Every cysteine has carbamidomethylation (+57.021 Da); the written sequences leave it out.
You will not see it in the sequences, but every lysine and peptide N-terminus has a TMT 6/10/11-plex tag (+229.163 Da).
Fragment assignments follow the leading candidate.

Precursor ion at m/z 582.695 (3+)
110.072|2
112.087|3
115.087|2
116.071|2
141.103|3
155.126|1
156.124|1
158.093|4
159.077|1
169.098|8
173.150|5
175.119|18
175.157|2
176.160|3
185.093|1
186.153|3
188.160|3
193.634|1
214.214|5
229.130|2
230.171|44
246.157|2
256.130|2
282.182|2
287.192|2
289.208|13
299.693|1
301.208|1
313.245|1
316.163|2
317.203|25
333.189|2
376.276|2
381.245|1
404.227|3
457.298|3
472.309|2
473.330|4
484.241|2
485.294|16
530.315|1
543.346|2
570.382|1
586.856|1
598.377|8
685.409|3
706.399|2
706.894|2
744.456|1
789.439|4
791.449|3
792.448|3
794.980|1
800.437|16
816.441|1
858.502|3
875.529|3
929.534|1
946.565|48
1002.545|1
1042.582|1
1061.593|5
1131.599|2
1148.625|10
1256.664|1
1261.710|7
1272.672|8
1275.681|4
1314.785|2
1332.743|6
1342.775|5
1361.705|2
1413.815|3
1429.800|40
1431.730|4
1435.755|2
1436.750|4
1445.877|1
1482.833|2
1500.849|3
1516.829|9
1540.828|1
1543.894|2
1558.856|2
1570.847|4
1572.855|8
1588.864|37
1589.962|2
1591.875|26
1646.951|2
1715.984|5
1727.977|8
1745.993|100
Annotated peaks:
y1 376.276
y2 473.330
y9 1445.877
b1 301.208
b3 530.315
b7(2+) 586.856
whole tag 230.171
Peptide candidates:
1. ATQVGEKTPK	strong
Modifications: only the fixed ones; Formula: C69[13C]12H139N16[15N]3O22; Monoisotopic mass: 1745.0656 Da; Matched intensity: 9%; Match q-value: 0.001; Protein: Vasodilator-stimulated phosphoprotein (VASP, P50552); Organism: Homo sapiens

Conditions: This one is from Homo sapiens. Conditions of this sample: strain: iPSC line with NKX2-1 GFP and SFTPC tdTomato reporters; material: iPSC-derived alveolar epithelial type 2 cells; genotype: doxycycline-inducible KRAS G12D in AAVS1; extract: whole proteome; tmt mix: doxycycline vs vehicle. Digestion: trypsin. The experiment used Q Exactive HF-X as its mass spectrometer. These are deconvoluted peaks, so an ion of higher charge, the precursor included, can appear at its 1+ m/z.